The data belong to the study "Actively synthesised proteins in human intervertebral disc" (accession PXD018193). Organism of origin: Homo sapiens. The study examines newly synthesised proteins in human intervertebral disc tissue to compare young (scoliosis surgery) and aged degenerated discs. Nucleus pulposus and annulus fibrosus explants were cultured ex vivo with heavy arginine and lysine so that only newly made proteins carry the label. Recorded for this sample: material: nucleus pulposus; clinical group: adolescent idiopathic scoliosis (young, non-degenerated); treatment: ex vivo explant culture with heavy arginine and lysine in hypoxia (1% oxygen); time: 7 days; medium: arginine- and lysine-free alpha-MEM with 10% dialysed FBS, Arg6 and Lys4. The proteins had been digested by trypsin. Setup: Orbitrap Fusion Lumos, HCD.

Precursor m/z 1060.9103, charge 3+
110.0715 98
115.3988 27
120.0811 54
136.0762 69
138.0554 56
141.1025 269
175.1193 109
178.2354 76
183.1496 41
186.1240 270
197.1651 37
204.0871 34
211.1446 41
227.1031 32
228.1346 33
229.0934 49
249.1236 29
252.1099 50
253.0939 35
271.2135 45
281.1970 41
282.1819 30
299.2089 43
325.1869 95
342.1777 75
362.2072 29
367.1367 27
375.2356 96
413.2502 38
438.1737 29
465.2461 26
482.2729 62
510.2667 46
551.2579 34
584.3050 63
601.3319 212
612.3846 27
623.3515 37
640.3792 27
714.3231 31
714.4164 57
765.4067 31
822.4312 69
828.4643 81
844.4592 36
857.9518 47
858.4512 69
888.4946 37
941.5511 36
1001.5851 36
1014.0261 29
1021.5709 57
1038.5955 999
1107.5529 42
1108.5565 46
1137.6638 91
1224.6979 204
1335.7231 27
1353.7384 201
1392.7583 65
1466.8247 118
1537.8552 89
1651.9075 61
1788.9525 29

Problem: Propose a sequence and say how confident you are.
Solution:
1. [Carbamidomethyl]-KLNNLTFLYLDHNALESVPLNLPESLR: very likely

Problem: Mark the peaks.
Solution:
- immonium H, 110.07
- immonium F, 120.08
- immonium Y, 136.08
- b2-H2O++, 141.10
- y1, 175.12
- int(PL-CO), 183.15
- b1, 186.12
- int(PL), 211.14
- int(PE), 227.10
- int(LN), 228.13
- int(NN), 229.09
- int(TF), 249.12
- int(HN), 252.11
- int(DH), 253.09
- a2, 271.21
- b2-H2O, 281.20
- b2-NH3, 282.18
- b2, 299.21
- int(PLN), 325.19
- int(LNN), 342.18
- int(LTF), 362.21
- int(DHN), 367.14
- y3, 375.24
- b3, 413.25
- int(DHNA), 438.17
- b4-NH3, 510.27
- y5-NH3, 584.31
- y5, 601.33
- a5, 612.38
- b5-NH3, 623.35
- b5, 640.38
- y6, 714.42
- b12++, 765.41
- b13++, 822.43
- y7, 828.46
- b14++, 857.95
- b14++ 13C, 858.45
- b7, 888.49
- y8, 941.55
- b8, 1001.59
- b17-NH3++, 1014.03
- y9-NH3, 1021.57
- y9, 1038.60
- y10, 1137.66
- y11, 1224.70
- y12-H2O, 1335.72
- y12, 1353.74
- b11, 1392.76
- y13, 1466.82
- y14, 1537.86
- y15, 1651.91
- y16, 1788.95

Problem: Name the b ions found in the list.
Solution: b1, b2, b3, b5, b7, b8, b11, b12, b13 and b14.

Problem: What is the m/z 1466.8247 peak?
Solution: That's y13 at m/z 1466.8247, in other words the last 13 residues (LESVPLNLPESLR), charge 1+.